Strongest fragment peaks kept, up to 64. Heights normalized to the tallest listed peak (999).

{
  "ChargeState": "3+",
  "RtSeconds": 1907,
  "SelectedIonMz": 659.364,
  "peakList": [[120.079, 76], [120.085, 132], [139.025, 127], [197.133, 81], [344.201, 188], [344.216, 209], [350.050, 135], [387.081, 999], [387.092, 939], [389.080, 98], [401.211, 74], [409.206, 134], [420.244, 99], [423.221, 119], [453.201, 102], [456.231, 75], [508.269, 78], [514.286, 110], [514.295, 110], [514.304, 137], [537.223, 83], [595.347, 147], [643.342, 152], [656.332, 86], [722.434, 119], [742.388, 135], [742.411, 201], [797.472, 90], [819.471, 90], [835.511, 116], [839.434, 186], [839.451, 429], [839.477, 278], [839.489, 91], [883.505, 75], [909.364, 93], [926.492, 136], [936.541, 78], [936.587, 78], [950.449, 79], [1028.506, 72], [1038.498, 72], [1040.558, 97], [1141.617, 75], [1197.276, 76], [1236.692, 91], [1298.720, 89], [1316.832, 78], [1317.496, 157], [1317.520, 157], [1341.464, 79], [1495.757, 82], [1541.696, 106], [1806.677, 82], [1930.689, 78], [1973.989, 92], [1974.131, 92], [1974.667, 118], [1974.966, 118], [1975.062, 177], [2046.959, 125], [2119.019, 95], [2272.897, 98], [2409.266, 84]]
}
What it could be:
- VPPEVTVLTNSPVELREP	0.90
Mods: none
Formula: C88H146N22O29
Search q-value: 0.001
Protein match: HLA class II histocompatibility antigen, DR alpha chain (HLA-DRA, P01903)
Protein's organism: Homo sapiens
Observed mass: 1975.070 Da
Order not fixed by the main ion series: V1-E4, V5-T9, R16-P18
Peak annotations: 401.211 = y3, 514.295 = y4, 643.342 = y5, 742.411 = y6, 839.451 = y7, 926.492 = y8, 423.221 = b4, 936.541 = b9

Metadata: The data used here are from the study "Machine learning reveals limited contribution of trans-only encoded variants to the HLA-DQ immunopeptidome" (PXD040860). The sample was sourced from Homo sapiens. The sample: run type: fraction series; strain: IHW09052; material: HLA-homozygous B lymphoblastoid cells; medium: RPMI with 15% fetal bovine serum and sodium pyruvate; extract: HLA-DQ-bound peptides (SPVL3 antibody affinity eluate); fraction: RP-HPLC fraction 24. Sample preparation did not include digestion with a protease. The instrument in this experiment was TripleTOF 5600.